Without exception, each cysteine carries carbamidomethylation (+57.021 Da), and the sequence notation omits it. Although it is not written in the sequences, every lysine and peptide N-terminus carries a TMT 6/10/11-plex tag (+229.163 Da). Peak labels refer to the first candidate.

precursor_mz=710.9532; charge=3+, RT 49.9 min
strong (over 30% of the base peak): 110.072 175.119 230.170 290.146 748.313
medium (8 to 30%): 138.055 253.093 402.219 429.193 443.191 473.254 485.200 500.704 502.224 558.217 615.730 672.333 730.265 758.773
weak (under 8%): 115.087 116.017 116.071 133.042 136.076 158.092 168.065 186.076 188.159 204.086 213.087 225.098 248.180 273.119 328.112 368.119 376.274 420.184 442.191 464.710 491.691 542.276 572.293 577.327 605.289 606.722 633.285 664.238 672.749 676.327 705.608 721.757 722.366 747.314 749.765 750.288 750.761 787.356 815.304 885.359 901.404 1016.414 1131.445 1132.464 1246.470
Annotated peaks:
y1 +R	175.119
y2 +D	290.146
y4 +PD	502.224
y6 +GI	672.333
y7 +D	787.356
y8 +N	901.404
y9 +D	1016.414
y10 +D	1131.445
y11 +D	1246.470
b2 +GD	402.219
b3 +A	473.254
b4 +C	633.285
b5 +D	748.313
b6 +H	885.359
b6²⁺	443.191
b7²⁺ +D	500.704
b8²⁺ +D	558.217
b9²⁺ +D	615.730
b10²⁺ +N	672.749
b11²⁺ +D	730.265
b12²⁺ +G	758.773
b13²⁺ +I	815.304
y1-NH3	158.092
y2-NH3	273.119
y4-NH3	485.200
y8-H2O²⁺	442.191
b7-H2O²⁺	491.691
b9-H2O²⁺	606.722
b10-NH3²⁺	664.238
b11-NH3²⁺	721.757
b12-H2O²⁺	749.765
a4	605.289
internal-PD	213.087
internal-DH-CO	225.098
internal-DH	253.093
internal-PDD	328.112
internal-DHD	368.119
imm(H)	110.072
imm(C(cam))	133.042
cleaved tag	230.170
Peptide: GDACDHDDDNDGIPDDR [99%]
Molecular formula: C79[13C]4H124N25[15N]O38S
Mass error: -0.8 ppm
Share of listed intensity explained: 82%
Cleavages seen: 14 of 16
Residues the ladder does not order: G1-D2, P14-D15

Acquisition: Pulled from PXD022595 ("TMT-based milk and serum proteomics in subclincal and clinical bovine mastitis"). The biological material was derived from Bos taurus. BCA protein assay; 35 µg protein reduced (DTT), alkylated (IAA), acetone-precipitated, trypsin-digested; TMT sixplex labelling with pooled internal standard; DDA LC-MS/MS on Q Exactive. Recorded for this sample: material: serum. Enzymatic digestion was performed using trypsin. Run on Q Exactive.